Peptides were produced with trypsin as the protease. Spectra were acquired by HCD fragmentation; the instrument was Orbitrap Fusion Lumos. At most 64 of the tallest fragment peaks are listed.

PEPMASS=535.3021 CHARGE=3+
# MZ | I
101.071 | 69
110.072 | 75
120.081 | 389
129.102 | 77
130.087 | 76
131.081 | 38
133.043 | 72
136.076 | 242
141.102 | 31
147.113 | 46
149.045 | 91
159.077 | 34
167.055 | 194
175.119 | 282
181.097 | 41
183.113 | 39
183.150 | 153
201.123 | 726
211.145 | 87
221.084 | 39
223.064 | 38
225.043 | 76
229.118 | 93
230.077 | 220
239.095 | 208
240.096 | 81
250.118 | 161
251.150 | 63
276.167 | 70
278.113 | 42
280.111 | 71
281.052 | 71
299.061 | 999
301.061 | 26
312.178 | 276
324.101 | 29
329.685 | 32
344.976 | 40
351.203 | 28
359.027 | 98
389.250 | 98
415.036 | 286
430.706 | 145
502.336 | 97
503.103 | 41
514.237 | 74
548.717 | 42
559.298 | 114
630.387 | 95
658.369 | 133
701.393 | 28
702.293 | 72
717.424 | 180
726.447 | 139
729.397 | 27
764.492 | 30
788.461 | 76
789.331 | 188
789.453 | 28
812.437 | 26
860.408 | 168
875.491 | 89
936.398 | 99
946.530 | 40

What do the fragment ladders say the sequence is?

A precursor at m/z 535.3021 with charge 3+ means a neutral mass of 1602.884 Da.

y ladder, starting at 19.018 for water plus a proton, read from the C-terminus:
y1 175.119: +156.101 = R
y2 276.167: +101.048 = T
y3 389.250: +113.083 = L/I
y4 502.336: +113.086 = L/I
y5 630.387: +128.051 = Q
y6 717.424: +87.037 = S
y7 788.461: +71.037 = A
y8 875.491: +87.030 = S
y9 946.530: +71.039 = A
From the end of the y ladder to the whole peptide (MH+): 657.36 = residues left unassigned

Series: b; read from: N-terminus; start: a proton (1.007):
b2 251.150: +250.143 = a gap that could be H + L/I
b(n) 559.298: +308.148 = residues left unassigned
b(n) 658.369: +99.071 = V
b(n) 729.397: +71.028 = A

From these steps alone: {250.143}{308.148}VASASQLLTR. L = Leu or Ile.

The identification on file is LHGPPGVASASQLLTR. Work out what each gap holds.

250.143 Da is LH, whose residues add up to 250.143.
308.148 Da is GPPG, whose residues add up to 308.148.
The whole peptide comes to 1602.884 Da, against 1602.884 measured.

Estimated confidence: secure, 99%
Ion assignments: imm. Q = 101.071, imm. H = 110.072, y1 = 175.119, b2 = 251.150, y2 = 276.167, b7^2 = 329.685, y3 = 389.250, y4 = 502.336, b6 = 559.298, y5 = 630.387, b7 = 658.369, y6 = 717.424, b8 = 729.397, y7 = 788.461, y8 = 875.491, y9 = 946.530